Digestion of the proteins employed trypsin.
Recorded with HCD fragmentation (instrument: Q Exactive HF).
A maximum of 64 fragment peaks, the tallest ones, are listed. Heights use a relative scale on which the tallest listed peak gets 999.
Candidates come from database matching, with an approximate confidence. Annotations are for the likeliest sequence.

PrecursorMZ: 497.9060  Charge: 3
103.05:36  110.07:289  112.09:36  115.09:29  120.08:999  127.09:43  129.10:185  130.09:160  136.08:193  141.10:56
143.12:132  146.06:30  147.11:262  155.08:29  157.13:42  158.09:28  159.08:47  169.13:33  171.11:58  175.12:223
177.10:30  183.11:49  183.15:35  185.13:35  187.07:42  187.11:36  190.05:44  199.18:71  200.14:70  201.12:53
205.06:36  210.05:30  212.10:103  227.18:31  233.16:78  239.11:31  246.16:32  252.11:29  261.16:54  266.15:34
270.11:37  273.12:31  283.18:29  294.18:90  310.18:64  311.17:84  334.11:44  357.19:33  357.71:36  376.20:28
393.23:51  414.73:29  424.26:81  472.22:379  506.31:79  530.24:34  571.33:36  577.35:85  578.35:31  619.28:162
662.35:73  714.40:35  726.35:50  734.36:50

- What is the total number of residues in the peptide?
  It contains 12 residues.

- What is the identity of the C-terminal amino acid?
  Residue: lysine (K).

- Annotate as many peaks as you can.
  147.11 y1; 294.18 y2; 726.35 y6; 357.19 b3; 472.22 b4; 619.28 b5; 129.10 y1-H2O; 130.09 y1-NH3; 662.35 y6-CH4SO; 334.11 GM(ox)E internal; 112.09 immonium R-NH3; 120.08 immonium F

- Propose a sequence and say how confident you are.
  READFFGM(ox)EVFK
Reliability: 98%
Could also be: none

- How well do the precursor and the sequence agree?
  Error +6.5 ppm vs. calculated m/z 497.9027.

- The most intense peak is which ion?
  Assignment for m/z 120.08: immonium F, i.e. the immonium ion of phenylalanine.

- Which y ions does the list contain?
  y1, y2 and y6.

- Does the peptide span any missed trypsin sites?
  1; cleavage was missed after R1.